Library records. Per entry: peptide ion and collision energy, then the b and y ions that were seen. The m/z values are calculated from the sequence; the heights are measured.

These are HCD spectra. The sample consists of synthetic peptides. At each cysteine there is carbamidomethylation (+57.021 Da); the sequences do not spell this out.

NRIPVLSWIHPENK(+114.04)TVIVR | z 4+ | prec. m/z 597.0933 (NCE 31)
{175.119, 12} (y1)
{241.148, 20} (b4²⁺)
{271.151, 5} (b2)
{274.187, 11} (y2)
{347.224, 6} (b6²⁺)
{384.235, 66} (b3)
{387.271, 32} (y3)
{390.740, 4} (b7²⁺)
{415.266, 3} (y6²⁺)
{486.340, 43} (y4)
{564.978, 4} (y13³⁺)
{580.357, 100} (b5)
{585.336, 19} (y9²⁺)
{587.388, 33} (y5)
{600.329, 7} (b14³⁺)
{608.851, 11} (b10²⁺)
{634.011, 4} (b15³⁺)
{653.865, 29} (y10²⁺)
{693.441, 22} (b6)
{710.407, 15} (y11²⁺)
{721.899, 4} (b12²⁺)
{778.920, 13} (b13²⁺)
{780.473, 16} (b7)
{803.447, 32} (y12²⁺)
{846.963, 89} (y13²⁺)
{899.989, 4} (b14²⁺)
{903.505, 37} (y14²⁺)
{966.552, 5} (b8)
{1169.664, 32} (y9)
{1216.695, 4} (b10)
{1306.723, 4} (y10)

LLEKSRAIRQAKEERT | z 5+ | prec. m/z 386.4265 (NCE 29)
{227.175, 2} (b2)
{276.167, 3} (y2)
{401.226, 1} (y10³⁺)
{405.209, 9} (y3)
{456.287, 2} (b8²⁺)
{482.271, 15} (y12³⁺)
{524.969, 64} (y13³⁺)
{567.983, 100} (y14³⁺)
{601.336, 3} (y10²⁺)

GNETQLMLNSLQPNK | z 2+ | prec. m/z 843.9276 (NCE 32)
{147.113, 6} (y1)
{172.072, 17} (b2)
{261.156, 9} (y2)
{301.114, 13} (b3)
{358.208, 100} (y3)
{402.162, 7} (b4)
{486.267, 9} (y4)
{530.221, 4} (b5)
{599.351, 3} (y5)
{643.305, 9} (b6)
{686.383, 11} (y6)
{774.345, 6} (b7)
{800.426, 28} (y7)
{887.429, 4} (b8)
{913.510, 28} (y8)
{1044.551, 40} (y9)
{1088.504, 2} (b10)
{1157.635, 23} (y10)
{1285.693, 10} (y11)
{1386.741, 6} (y12)

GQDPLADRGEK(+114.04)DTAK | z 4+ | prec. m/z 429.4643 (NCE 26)
{147.113, 8} (y1)
{186.087, 25} (b2)
{218.150, 2} (y2)
{301.114, 9} (b3)
{319.198, 8} (y3)
{398.167, 7} (b4)
{402.202, 5} (y10³⁺)
{434.225, 6} (y4)
{439.897, 3} (y11³⁺)
{472.248, 73} (y12³⁺)
{509.767, 6} (y8²⁺)
{510.590, 22} (y13³⁺)
{511.251, 13} (b5)
{520.244, 5} (b10²⁺)
{567.281, 25} (y9²⁺)
{602.799, 100} (y10²⁺)
{659.341, 53} (y11²⁺)
{707.868, 5} (y12²⁺)
{829.411, 4} (y14²⁺)

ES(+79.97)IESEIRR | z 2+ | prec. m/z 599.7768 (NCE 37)
{175.119, 100} (y1)
{287.177, 4} (y4²⁺)
{330.693, 81} (y5²⁺)
{395.214, 18} (y6²⁺)
{444.304, 19} (y3)
{451.756, 22} (y7²⁺)
{573.347, 8} (y4)
{660.379, 25} (y5)
{789.421, 26} (y6)

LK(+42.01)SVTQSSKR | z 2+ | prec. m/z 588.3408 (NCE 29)
{175.119, 5} (y1)
{284.197, 41} (b2)
{371.229, 12} (b3)
{446.746, 4} (y8²⁺)
{470.297, 3} (b4)
{477.278, 4} (y4)
{531.799, 32} (y9²⁺)
{605.337, 4} (y5)
{706.384, 21} (y6)
{805.453, 16} (y7)
{892.485, 100} (y8)

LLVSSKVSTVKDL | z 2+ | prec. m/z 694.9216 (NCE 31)
{132.102, 3} (y1)
{227.175, 100} (b2)
{247.129, 9} (y2)
{326.244, 16} (b3)
{375.224, 39} (y3)
{413.276, 5} (b4)
{474.292, 5} (y4)
{488.787, 5} (y9²⁺)
{500.308, 2} (b5)
{532.303, 12} (y10²⁺)
{571.861, 3} (b11²⁺)
{575.340, 4} (y5)
{581.838, 51} (y11²⁺)
{628.403, 5} (b6)
{629.374, 52} (b12²⁺)
{638.380, 39} (y12²⁺)
{662.372, 14} (y6)
{727.471, 12} (b7)
{761.440, 11} (y7)
{814.503, 5} (b8)
{889.535, 7} (y8)
{915.551, 6} (b9)
{976.567, 14} (y9)
{1014.619, 21} (b10)
{1063.599, 45} (y10)
{1162.668, 38} (y11)
{1275.752, 2} (y12)

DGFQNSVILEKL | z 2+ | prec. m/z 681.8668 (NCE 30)
{173.056, 6} (b2)
{260.197, 100} (y2)
{320.124, 33} (b3)
{389.239, 46} (y3)
{448.183, 12} (b4)
{502.324, 74} (y4)
{562.226, 13} (b5)
{615.408, 50} (y5)
{649.258, 6} (b6)
{714.476, 20} (y6)
{748.326, 9} (b7)
{801.508, 34} (y7)
{861.410, 9} (b8)
{915.551, 57} (y8)
{1043.609, 32} (y9)